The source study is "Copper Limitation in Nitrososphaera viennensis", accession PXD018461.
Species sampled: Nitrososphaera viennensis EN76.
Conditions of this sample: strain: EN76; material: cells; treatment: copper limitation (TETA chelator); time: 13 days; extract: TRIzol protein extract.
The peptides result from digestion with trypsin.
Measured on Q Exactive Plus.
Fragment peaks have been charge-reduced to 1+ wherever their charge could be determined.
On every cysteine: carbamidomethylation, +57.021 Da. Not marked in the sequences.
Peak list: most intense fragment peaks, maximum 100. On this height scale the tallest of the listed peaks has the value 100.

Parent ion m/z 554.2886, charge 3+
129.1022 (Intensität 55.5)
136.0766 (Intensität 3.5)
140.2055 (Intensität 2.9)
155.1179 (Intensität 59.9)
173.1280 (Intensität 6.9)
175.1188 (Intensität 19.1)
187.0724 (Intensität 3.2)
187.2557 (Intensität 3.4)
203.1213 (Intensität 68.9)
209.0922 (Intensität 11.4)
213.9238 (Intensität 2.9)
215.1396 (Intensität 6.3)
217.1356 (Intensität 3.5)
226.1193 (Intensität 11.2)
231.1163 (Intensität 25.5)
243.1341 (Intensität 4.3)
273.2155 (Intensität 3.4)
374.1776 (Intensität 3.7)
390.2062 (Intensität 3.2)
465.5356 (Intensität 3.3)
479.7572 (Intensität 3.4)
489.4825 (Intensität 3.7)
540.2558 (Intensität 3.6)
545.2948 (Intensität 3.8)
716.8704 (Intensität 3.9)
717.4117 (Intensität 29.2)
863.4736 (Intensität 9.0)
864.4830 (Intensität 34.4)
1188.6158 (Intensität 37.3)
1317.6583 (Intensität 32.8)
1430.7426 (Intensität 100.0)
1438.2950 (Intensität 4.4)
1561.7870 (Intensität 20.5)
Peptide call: VMLEMVVESTRNPR
Conf.: fairly confident
Other possibilities: none
Modified residues: none | Precursor mass error: +0.2 ppm | Share of listed intensity explained: 55% | Cleavages seen: 6 of 13 | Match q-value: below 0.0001 | Protein match: Putative transcriptional regulator, TetR family (Modular protein) (NVIE_002180, A0A060HLG6) | Neutral mass: 1659.844 Da | Residues whose order the peaks leave open: M5-V6, V7-P13
Marked peaks: 175.1188 = y1 | 479.7572 = y8++ | 1188.6158 = y10 | 1317.6583 = y11 | 1430.7426 = y12 | 1561.7870 = y13 | 231.1163 = b2 | 203.1213 = a2 | 215.1396 = int. LE-CO | 243.1341 = int. LE | 374.1776 = int. MLE